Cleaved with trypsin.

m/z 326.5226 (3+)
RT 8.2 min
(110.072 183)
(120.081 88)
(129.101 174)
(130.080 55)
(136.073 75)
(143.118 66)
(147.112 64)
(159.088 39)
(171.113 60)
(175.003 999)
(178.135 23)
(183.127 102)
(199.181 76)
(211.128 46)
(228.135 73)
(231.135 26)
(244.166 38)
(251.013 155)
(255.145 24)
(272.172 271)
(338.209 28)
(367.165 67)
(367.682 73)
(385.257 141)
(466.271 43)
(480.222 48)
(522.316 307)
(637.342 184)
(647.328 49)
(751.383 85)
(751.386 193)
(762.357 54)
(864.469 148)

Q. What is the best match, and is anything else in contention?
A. LLNDHIPR
Estimated probability: 0.99
Also possible: none

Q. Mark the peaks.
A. immonium H = 110.072; a2 = 199.181; y2-17 = 255.145; y2 = 272.172; y6-17(2+) = 367.682; y3 = 385.257; internal LNDH = 480.222; y4 = 522.316; y5 = 637.342; y6 = 751.386; y7 = 864.469

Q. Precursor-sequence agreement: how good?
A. The mass error is +0.6 ppm, as the calculated m/z is 326.5224.

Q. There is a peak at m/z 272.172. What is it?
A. m/z 272.172 corresponds to y2, i.e. the last 2 residues (PR), charge 1+.

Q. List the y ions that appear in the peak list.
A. y2, y3, y4, y5, y6 and y7.